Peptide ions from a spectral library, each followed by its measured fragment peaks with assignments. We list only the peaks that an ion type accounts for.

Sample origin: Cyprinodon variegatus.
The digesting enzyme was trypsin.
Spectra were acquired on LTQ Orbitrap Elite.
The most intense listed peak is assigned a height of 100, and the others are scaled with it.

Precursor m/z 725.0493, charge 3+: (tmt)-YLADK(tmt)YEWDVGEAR
mz=1642.851 int=49.8 "b9"
mz=1481.760 int=16.7 "y10"
mz=1124.498 int=5.3 "y9"
mz=834.406 int=4.3 "y12^2"
mz=832.399 int=10.7 "y7"
mz=692.380 int=22.2 "b4"
mz=671.375 int=5.9 "b7^2"
mz=646.314 int=10.9 "y6"
mz=577.352 int=5.9 "b3"
mz=531.288 int=55.5 "y5"
mz=525.323 int=5.7 "b5^2"
mz=506.317 int=14.6 "b2"
mz=432.220 int=5.5 "y4"
mz=415.193 int=5.2 "y4-NH3"
mz=393.234 int=26.6 "b1"
mz=365.239 int=13.2 "a1"
mz=246.156 int=37.4 "y2"
mz=230.170 int=100.0 "whole tag"
mz=229.129 int=9.4 "y2-NH3"
mz=175.119 int=29.9 "y1"
mz=159.092 int=6.8 "immonium W"
mz=136.076 int=14.8 "immonium Y"
mz=102.055 int=5.6 "immonium E"
Confidence in the match: 99%

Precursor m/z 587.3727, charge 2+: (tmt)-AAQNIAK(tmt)
mz=1173.735 int=67.0 "prec"
mz=873.537 int=12.3 "y6"
mz=802.496 int=8.3 "y5"
mz=798.467 int=9.2 "b6"
mz=785.473 int=4.3 "y5-NH3"
mz=781.437 int=2.3 "b6-NH3"
mz=727.431 int=19.6 "b5"
mz=699.434 int=16.9 "a5"
mz=674.440 int=17.8 "y4"
mz=614.346 int=59.2 "b4"
mz=560.397 int=13.0 "y3"
mz=500.303 int=31.3 "b3"
mz=472.307 int=9.7 "a3"
mz=447.312 int=33.6 "y2"
mz=376.276 int=28.3 "y1"
mz=372.245 int=27.9 "b2"
mz=344.249 int=12.3 "a2"
mz=314.146 int=6.5 "AQN internal"
mz=301.208 int=39.6 "b1"
mz=273.212 int=28.3 "a1"
mz=230.170 int=100.0 "whole tag"
Confidence in the match: 99%

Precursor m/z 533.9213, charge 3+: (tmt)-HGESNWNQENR
mz=846.383 int=10.4 "y6"
mz=754.368 int=50.8 "b5"
mz=726.376 int=12.1 "a5"
mz=660.306 int=51.1 "y5"
mz=643.282 int=21.1 "y5-NH3"
mz=640.327 int=12.1 "b4"
mz=622.313 int=6.9 "b4-H2O"
mz=612.328 int=7.9 "a4"
mz=553.295 int=18.5 "b3"
mz=546.264 int=23.8 "y4"
mz=529.236 int=10.6 "y4-NH3"
mz=528.251 int=6.9 "prec-NH3^3"
mz=525.297 int=13.0 "a3"
mz=424.251 int=17.8 "b2"
mz=418.205 int=13.2 "y3"
mz=368.682 int=6.9 "b5-H2O^2"
mz=367.229 int=23.3 "b1"
mz=339.234 int=11.9 "a1"
mz=320.666 int=9.0 "b4^2"
mz=311.661 int=12.7 "b4-H2O^2"
mz=289.162 int=23.2 "y2"
mz=277.151 int=17.5 "b3^2"
mz=272.136 int=14.0 "y2-NH3"
mz=243.109 int=4.6 "NQ internal"
mz=230.171 int=44.2 "whole tag"
mz=212.629 int=5.7 "b2^2"
mz=184.119 int=31.3 "b1^2"
mz=175.119 int=30.7 "y1"
mz=159.092 int=100.0 "immonium W"
mz=158.092 int=5.0 "y1-NH3"
mz=110.071 int=4.9 "immonium H"
mz=102.054 int=7.0 "immonium E"
Confidence in the match: 99%